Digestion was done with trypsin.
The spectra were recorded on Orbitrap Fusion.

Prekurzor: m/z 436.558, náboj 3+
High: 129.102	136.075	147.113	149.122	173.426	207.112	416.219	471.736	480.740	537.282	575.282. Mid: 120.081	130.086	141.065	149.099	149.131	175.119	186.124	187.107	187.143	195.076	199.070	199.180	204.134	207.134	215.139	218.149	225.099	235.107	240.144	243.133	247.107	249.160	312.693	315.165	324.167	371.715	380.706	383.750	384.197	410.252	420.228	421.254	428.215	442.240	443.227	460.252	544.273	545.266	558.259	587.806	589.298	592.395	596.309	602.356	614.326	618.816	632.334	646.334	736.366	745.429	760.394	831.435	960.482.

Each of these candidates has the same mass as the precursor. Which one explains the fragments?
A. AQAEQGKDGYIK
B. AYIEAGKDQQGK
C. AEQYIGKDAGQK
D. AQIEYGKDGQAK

Answer: B
Matching b and y ions: 2 for A, 13 for B, 2 for C and 3 for D.

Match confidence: very high, 99%
Fragment ions: y1-H2O = 129.102 | y1-NH3 = 130.086 | immonium Y = 136.075 | y1 = 147.113 | y2-H2O = 186.124 | y2-NH3 = 187.107 | y2 = 204.134 | a2 = 207.112 | int. IE-CO = 215.139 | b2 = 235.107 | int. IE = 243.133 | y3-NH3 = 315.165 | y7++ = 380.706 | y8++ = 416.219 | y4-H2O = 442.240 | y4-NH3 = 443.227 | y4 = 460.252 | y9-H2O++ = 471.736 | y9++ = 480.740 | y10++ = 537.282 | y5-NH3 = 558.259 | y5 = 575.282 | y11++ = 618.816 | y7 = 760.394 | y8 = 831.435 | y9 = 960.482